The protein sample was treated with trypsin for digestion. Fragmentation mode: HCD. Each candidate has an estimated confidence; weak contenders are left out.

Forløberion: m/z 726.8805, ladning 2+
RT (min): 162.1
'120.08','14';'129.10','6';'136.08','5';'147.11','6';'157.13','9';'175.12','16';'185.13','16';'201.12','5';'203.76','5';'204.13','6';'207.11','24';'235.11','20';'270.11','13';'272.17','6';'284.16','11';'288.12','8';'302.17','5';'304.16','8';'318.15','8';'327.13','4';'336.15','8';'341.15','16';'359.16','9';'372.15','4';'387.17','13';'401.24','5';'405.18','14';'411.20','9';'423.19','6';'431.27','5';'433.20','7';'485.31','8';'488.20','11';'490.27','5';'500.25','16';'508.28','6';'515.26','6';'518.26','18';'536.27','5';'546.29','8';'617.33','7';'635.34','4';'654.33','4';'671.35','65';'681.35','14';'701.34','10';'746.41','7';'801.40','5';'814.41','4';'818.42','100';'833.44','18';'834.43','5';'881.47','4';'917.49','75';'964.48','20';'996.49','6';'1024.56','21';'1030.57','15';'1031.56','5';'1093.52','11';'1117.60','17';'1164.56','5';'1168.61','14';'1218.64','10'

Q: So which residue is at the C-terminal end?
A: Arginine (R).

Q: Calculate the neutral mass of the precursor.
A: (m/z − 1.00728) × 2 = 1451.746 Da.

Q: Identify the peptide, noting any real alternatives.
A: SFTSLVFPNGVER
Estimated confidence: 99%
Not ruled out: none

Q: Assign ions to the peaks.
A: 120.08 Imm-F, 175.12 y1, 201.12 int. SL, 207.11 a2, 235.11 b2, 284.16 int. TSL-H2O, 302.17 int. TSL, 304.16 y2, 318.15 b3-H2O, 336.15 b3, 401.24 int. TSLV, 405.18 b4-H2O, 423.19 b4, 508.28 a5, 518.26 b5-H2O, 536.27 b5, 617.33 b6-H2O, 635.34 b6, 654.33 y6-NH3, 671.35 y6, 801.40 y7-NH3, 818.42 y7, 917.49 y8, 1030.57 y9, 1117.60 y10, 1218.64 y11

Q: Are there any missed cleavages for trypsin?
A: Missed sites: 0.